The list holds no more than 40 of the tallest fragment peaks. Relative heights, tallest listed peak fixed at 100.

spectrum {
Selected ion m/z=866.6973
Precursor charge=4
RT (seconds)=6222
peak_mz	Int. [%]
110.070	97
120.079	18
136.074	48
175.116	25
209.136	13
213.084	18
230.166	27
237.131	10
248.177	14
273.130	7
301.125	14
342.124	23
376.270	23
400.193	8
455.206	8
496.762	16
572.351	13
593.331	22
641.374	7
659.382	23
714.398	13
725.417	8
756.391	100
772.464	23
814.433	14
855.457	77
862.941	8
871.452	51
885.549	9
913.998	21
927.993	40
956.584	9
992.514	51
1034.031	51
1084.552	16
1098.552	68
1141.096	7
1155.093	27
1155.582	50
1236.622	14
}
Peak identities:
| m/z | ion |
|---|---|
| 175.116 | y1 |
| 593.331 | y5 |
| 756.391 | y6 |
| 855.457 | y7 |
| 992.514 | y8 |
| 496.762 | y8++ |
| 1155.582 | y9 |
| 572.351 | b4 |
| 659.382 | b5 |
| 772.464 | b6 |
| 885.549 | b7 |
| 956.584 | b8 |
| 814.433 | b13++ |
| 871.452 | b14++ |
| 927.993 | b15++ |
| 1034.031 | b17++ |
| 1098.552 | b18++ |
| 1155.093 | b19++ |
| 1236.622 | b20++ |
| 641.374 | b5-H2O |
| 862.941 | b14-NH3++ |
| 209.136 | internal-HV-CO |
| 213.084 | internal-PD |
| 237.131 | internal-HV |
| 273.130 | internal-YH-CO |
| 301.125 | internal-YH |
| 342.124 | internal-PDE |
| 400.193 | internal-YHV |
| 455.206 | internal-LPDE |
| 110.070 | H immonium |
| 120.079 | F immonium |
| 136.074 | Y immonium |
| 230.166 | intact tag |
Putative IDs: {"[TMT6plex]-TAGLSLLAEERQENLPDEIYHVYSFALR": 0.99}
Calculated mass: 3462.7986 Da; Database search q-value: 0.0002; Source protein: N-terminal Xaa-Pro-Lys N-methyltransferase 1 (Ntmt1, Q8R2U4); Species: Mus musculus; Observed mass: 3462.760 Da

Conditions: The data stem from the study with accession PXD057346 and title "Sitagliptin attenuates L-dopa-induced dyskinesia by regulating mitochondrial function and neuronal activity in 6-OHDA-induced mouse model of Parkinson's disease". In terms of species, the sample is from Mus musculus. Recorded for this sample: run type: fraction series; material: striatum; mixed conditions: vehicle + L-dopa and sitagliptin + L-dopa; fraction: fraction 07. Protease for the digest: trypsin. Instrument: Orbitrap Exploris 240 (fragmentation by HCD).